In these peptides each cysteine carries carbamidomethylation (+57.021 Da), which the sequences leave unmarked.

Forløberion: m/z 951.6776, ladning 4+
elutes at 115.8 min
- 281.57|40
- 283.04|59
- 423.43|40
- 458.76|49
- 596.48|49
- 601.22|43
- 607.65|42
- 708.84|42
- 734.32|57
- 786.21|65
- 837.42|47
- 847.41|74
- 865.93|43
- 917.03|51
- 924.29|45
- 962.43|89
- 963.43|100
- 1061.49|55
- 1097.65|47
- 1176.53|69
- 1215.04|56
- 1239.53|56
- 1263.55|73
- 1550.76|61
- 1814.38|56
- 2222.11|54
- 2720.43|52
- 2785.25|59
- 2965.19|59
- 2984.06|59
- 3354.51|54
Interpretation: IHTVEAWDGKDGQLPEEEDYDLSDVDLDDDLEK
Conf.: high
Alternative assignments: none found
Theoretical neutral mass: 3802.6857 Da; Bond coverage: 8 of 32; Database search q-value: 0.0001; Source protein: Protein disulfide-isomerase A6 (PDIA6, A0A671WDS1); Precursor neutral mass: 3802.681 Da
Identified fragments: y8 iso1 (963.43), y8 (962.43), y7 (847.41), y11 (1263.55), y10 (1176.53), b14 (1550.76), y6 (734.32), y21-NH3++ (1239.53), y9 (1061.49), b7 (837.42)

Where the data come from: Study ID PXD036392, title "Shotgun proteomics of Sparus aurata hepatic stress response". In terms of species, the sample is from Sparus aurata. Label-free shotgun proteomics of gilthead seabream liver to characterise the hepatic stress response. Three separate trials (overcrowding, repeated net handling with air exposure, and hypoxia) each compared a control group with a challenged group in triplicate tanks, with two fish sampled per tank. Recorded for this sample: material: liver; trial: net handling; time: 45 days. The protease here was trypsin. The spectra were recorded on Q Exactive.